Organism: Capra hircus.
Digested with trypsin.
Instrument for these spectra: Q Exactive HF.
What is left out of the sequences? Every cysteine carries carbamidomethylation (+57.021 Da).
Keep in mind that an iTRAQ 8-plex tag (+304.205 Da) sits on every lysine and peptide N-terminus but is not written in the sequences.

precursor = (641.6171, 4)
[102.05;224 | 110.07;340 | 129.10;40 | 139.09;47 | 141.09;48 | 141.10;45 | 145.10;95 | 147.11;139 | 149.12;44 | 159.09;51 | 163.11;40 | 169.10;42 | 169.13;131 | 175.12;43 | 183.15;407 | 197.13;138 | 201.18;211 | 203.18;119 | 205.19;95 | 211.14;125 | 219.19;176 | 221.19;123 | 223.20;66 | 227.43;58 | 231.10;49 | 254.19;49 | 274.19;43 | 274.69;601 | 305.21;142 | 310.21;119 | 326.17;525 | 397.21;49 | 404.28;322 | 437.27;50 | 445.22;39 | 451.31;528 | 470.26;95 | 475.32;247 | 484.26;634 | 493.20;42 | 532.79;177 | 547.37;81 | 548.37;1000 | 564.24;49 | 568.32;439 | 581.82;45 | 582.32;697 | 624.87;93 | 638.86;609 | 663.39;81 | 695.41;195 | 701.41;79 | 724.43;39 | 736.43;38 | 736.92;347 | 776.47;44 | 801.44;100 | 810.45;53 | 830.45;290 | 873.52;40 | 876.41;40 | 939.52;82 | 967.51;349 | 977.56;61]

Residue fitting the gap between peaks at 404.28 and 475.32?
The distance between the peaks is 71.04, which fits the residue mass of alanine (A), 71.04.

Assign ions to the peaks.
| m/z | ion |
|---|---|
| 102.05 | Imm-E |
| 110.07 | Imm-H |
| 169.10 | int AP |
| 169.13 | int PV-CO |
| 183.15 | int PL-CO |
| 197.13 | int PV |
| 211.14 | int PL |
| 231.10 | int TE |
| 274.69 | y2++ |
| 305.21 | whole tag |
| 310.21 | int PVL |
| 326.17 | int PLN[Deamidated] |
| 397.21 | int APLN[Deamidated] |
| 404.28 | b1 |
| 437.27 | y5++ |
| 451.31 | y1 |
| 475.32 | b2 |
| 484.26 | b6++ |
| 493.20 | int PEEH |
| 532.79 | b7++ |
| 548.37 | y2 |
| 582.32 | b8++ |
| 638.86 | b9++ |
| 663.39 | y3 |
| 695.41 | b10++ |
| 701.41 | b4 |
| 736.92 | b11-H2O++ |
| 776.47 | y4 |
| 801.44 | b12-H2O++ |
| 810.45 | b12++ |
| 830.45 | b5 |
| 939.52 | a6 |
| 967.51 | b6 |

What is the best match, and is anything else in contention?
VAPEEHPVLLTEAPLN[Deamidated]PK
Certainty: 99%
Also possible: none

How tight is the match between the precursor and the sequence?
Theoretical m/z = 641.6202, thus error = -4.9 ppm.

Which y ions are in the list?
y1, y2, y3, y4 and y5.

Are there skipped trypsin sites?
No, none.

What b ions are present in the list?
b1, b2, b4, b5, b6, b7, b8, b9, b10 and b12.